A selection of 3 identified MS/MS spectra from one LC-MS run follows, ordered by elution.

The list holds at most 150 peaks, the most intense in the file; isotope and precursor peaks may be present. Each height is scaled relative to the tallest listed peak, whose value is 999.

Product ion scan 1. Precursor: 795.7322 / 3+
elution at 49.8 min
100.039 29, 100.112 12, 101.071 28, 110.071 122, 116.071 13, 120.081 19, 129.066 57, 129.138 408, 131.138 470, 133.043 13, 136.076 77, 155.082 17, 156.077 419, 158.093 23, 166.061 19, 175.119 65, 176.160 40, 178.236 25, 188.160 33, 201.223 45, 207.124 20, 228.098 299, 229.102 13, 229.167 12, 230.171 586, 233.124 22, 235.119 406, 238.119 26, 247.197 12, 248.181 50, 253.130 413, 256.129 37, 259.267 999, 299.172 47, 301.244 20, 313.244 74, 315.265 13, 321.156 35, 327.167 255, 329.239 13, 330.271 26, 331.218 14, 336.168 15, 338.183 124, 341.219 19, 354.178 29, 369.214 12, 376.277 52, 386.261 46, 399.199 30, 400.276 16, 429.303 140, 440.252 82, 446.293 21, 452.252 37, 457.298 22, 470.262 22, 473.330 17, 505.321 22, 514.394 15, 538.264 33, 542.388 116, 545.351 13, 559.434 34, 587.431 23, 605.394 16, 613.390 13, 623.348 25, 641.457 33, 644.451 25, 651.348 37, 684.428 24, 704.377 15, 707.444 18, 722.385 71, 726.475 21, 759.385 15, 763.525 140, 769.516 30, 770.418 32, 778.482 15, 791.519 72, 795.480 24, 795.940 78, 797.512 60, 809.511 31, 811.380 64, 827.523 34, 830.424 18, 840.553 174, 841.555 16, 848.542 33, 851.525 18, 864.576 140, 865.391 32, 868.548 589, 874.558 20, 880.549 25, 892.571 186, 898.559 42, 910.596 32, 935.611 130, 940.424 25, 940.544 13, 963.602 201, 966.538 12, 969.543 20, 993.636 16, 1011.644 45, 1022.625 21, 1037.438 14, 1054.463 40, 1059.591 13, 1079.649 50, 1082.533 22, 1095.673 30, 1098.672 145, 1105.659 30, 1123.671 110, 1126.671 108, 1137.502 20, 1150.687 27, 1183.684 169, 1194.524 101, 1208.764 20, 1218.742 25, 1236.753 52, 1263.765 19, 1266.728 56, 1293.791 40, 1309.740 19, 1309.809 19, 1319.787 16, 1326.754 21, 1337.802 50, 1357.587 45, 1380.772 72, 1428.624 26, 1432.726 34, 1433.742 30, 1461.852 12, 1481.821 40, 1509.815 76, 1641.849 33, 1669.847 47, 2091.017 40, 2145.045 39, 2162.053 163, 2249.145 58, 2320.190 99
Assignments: 175.12 [y1], 338.18 [y2], 538.26 [y4], 651.35 [y5], 811.38 [y6], 940.42 [y7], 1054.46 [y8], 587.43 [b1], 644.45 [b2], 791.52 [b3], 892.57 [b4], 963.60 [b5], 1126.67 [b6], 1183.68 [b7], 158.09 [y1-NH3], 321.16 [y2-NH3], 1037.44 [y8-NH3], 1137.50 [y9-CH4SO], 1194.52 [y10-CH4SO], 1357.59 [y11-CH4SO], 1428.62 [y12-CH4SO], 874.56 [b4-H2O], 1266.73 [b8-CH4SO], 1380.77 [b9-CH4SO], 1509.82 [b10-CH4SO], 1669.85 [b11-CH4SO], 559.43 [a1], 763.53 [a3], 864.58 [a4], 935.61 [a5], 1098.67 [a6], 120.08 [Imm-F], 133.04 [Imm-C(cam)], 136.08 [Imm-Y], 230.17 [tag ion], 129.14 [reporter ion], 131.14 [reporter ion]
Peptide: (tmt)-K(tmt)GFTAYGM(ox)NEC(cam)LAEYR as its M+1 isotope (prob. 0.99)
Monoisotopic mass: 2383.1706 Da
Share of listed intensity explained: 35%
Cleavages seen: 14 of 15

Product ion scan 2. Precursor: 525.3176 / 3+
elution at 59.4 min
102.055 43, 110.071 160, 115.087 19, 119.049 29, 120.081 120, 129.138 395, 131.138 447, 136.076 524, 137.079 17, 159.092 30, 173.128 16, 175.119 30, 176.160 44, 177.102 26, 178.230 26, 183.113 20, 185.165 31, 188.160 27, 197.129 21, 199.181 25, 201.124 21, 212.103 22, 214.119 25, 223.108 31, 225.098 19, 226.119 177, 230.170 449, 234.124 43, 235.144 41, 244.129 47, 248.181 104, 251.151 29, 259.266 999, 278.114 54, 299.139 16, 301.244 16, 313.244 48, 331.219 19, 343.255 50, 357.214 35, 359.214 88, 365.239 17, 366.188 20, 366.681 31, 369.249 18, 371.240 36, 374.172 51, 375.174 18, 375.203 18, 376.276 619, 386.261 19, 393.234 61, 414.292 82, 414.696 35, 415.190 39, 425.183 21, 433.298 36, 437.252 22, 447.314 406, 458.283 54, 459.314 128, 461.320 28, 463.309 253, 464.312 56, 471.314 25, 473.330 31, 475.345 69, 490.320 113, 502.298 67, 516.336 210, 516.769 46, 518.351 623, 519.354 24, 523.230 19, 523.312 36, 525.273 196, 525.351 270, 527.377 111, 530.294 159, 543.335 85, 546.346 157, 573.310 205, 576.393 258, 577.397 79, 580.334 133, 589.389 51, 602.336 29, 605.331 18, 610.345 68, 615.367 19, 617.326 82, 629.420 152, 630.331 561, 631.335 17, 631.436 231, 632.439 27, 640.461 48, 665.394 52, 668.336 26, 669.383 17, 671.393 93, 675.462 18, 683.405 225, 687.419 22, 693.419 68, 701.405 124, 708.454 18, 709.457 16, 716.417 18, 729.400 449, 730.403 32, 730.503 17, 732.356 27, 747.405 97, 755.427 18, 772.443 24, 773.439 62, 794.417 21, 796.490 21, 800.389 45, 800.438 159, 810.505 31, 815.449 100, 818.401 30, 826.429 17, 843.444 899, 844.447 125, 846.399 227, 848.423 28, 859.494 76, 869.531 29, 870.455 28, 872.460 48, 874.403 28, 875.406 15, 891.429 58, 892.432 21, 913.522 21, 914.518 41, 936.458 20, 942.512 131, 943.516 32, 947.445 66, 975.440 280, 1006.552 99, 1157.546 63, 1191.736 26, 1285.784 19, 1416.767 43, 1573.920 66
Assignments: 376.28 [y1], 447.31 [y2], 518.35 [y3], 631.44 [y4], 730.50 [y5], 359.21 [b1], 458.28 [b2], 573.31 [b3], 630.33 [b4], 729.40 [b5], 843.44 [b6], 942.51 [b7], 331.22 [a1], 602.34 [a4], 701.41 [a5], 815.45 [a6], 914.52 [a7], 102.06 [Imm-E], 230.17 [tag ion], 129.14 [reporter ion], 131.14 [reporter ion], 519.35 [y3+i], 631.34 [b4+i], 632.44 [y4+i], 730.40 [b5+i], 844.45 [b6+i], 943.52 [b7+i]
Peptide: (tmt)-EVDGVNVLAAK(tmt) as its M+1 isotope (prob. 0.99)
Monoisotopic mass: 1571.9289 Da
Share of listed intensity explained: 41%
Cleavages seen: 10 of 10

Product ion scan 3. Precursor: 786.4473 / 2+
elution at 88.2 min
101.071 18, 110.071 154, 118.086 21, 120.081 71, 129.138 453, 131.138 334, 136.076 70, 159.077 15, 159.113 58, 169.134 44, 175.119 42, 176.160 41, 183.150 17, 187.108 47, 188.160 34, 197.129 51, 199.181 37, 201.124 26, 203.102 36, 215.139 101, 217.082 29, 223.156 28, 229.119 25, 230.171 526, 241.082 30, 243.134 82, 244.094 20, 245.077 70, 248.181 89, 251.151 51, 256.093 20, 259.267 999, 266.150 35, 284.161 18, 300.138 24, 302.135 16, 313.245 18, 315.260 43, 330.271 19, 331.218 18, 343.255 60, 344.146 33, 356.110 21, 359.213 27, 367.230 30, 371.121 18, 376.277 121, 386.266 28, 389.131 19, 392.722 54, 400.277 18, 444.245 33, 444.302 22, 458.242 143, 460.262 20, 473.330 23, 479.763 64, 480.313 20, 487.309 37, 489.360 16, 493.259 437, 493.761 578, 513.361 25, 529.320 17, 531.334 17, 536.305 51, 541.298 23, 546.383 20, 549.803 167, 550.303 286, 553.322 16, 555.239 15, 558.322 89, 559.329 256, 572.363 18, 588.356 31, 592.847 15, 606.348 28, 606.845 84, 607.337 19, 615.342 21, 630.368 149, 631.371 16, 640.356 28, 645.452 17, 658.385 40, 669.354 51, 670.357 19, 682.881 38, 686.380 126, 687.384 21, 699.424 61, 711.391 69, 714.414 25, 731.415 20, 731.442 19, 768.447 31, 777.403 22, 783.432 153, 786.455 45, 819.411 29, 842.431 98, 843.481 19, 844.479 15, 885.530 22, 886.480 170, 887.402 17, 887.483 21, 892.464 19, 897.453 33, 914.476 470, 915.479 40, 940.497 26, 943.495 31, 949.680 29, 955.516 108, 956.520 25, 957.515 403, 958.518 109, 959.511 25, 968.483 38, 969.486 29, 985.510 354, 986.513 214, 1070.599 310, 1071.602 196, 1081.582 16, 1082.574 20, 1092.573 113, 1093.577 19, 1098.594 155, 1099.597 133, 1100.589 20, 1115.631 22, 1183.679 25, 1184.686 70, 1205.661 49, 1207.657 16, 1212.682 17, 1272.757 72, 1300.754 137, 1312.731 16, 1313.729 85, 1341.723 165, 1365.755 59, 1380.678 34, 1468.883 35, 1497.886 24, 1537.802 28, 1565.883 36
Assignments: 118.09 [y1], 558.32 [b3], 615.34 [b4], 686.38 [b5], 783.43 [b6], 914.48 [b7], 985.51 [b8], 493.26 [b8(2+)], 1098.59 [b9], 549.80 [b9(2+)], 606.35 [b10(2+)], 541.30 [b3-NH3], 669.35 [b5-NH3], 897.45 [b7-NH3], 968.48 [b8-NH3], 658.39 [a5], 886.48 [a7], 957.52 [a8], 1070.60 [a9], 244.09 [DGA internal], 300.14 [APM internal], 230.17 [tag ion], 129.14 [reporter ion], 131.14 [reporter ion], 493.76 [b8(2+)+i], 550.30 [b9(2+)+i], 559.33 [b3+i], 606.85 [b10(2+)+i], 670.36 [b5-NH3+i], 687.38 [b5+i], 887.48 [a7+i], 915.48 [b7+i], 958.52 [a8+i], 969.49 [b8-NH3+i], 986.51 [b8+i], 1071.60 [a9+i], 1099.60 [b9+i]
Peptide: (tmt)-RGDGAPMAIIELV as its M+1 isotope (prob. 0.98)
Monoisotopic mass: 1569.8752 Da
Share of listed intensity explained: 54%
Cleavages seen: 9 of 12

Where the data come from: Taxon: Bacillus subtilis PY79. Peptides were generated by digestion with trypsin. Spectrometer: Orbitrap Fusion.